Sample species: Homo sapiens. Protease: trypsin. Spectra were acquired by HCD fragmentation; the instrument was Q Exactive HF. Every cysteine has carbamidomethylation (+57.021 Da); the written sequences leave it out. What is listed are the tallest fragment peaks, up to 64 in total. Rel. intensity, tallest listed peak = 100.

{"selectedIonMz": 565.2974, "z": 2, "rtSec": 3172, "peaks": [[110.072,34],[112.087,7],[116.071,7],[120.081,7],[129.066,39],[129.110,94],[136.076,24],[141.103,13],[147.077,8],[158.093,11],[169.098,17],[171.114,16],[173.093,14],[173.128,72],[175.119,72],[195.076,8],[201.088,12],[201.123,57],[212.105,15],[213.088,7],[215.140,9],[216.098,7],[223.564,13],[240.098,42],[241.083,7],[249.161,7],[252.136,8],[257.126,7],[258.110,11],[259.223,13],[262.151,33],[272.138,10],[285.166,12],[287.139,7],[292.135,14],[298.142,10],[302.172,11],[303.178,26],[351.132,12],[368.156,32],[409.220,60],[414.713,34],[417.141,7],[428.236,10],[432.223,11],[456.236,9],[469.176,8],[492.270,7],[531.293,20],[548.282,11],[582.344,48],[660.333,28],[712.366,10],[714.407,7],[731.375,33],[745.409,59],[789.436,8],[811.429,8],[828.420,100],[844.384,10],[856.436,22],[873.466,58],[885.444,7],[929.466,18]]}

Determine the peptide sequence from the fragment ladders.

Neutral mass 1128.580 Da (precursor m/z 565.2974, 2+).

The y series is read from the C-terminus and starts from water plus a proton (19.018):
y1 175.119: +156.101 = R
y2 303.178: +128.059 = Q
y3 432.223: +129.045 = E
y4 531.293: +99.070 = V
y5 660.333: +129.040 = E
y6 731.375: +71.042 = A
y7 828.420: +97.045 = P
y8 929.466: +101.046 = T
Delta mass, final y ion to intact peptide (MH+): 200.12 = perhaps L/I + S, or T + V (order unknown)

In the b series, reading runs from the N-terminus and begins at a proton (1.007):
b2 201.123: +200.116 = perhaps L/I + S, or T + V (order unknown)
b3 302.172: +101.049 = T

Result: (200.116 Da)TPAEVEQR, incomplete where a mass is shown.

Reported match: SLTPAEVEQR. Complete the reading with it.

- SL: calculated 200.116, observed 200.116
The peptide's calculated mass is 1128.578 Da.

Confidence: very strong, 99%
Assignments: 112.087 = R-NH3 immonium, 158.093 = y1-NH3, 173.128 = a2, 175.119 = y1, 201.123 = b2, 285.166 = y2-H2O, 298.142 = internal PAE, 302.172 = b3, 303.178 = y2, 414.713 = y7++, 432.223 = y3, 456.236 = y8-H2O++, 531.293 = y4, 660.333 = y5, 731.375 = y6, 828.420 = y7, 929.466 = y8